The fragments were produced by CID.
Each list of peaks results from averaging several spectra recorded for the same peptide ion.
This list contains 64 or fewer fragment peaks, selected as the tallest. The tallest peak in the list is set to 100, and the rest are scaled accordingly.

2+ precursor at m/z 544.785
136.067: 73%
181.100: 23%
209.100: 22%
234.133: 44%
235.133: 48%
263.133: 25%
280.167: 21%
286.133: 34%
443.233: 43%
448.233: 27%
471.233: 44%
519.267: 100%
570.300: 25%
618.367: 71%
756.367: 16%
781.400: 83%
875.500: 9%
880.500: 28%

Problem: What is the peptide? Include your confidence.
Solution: Q(-17.03)PVYVADVSK (very high)

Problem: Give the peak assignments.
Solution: a2 (181.10); b2 (209.10); a3 (280.17); a4 (443.23); y4 (448.23); b4 (471.23); y5 (519.27); b5 (570.30); y6 (618.37); b7 (756.37); y7 (781.40); y8 (880.50)

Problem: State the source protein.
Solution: NADH dehydrogenase [ubiquinone] 1 alpha subcomplex subunit 9, mitochondrial (Ndufa9, Q5BK63), residues 238 to 247.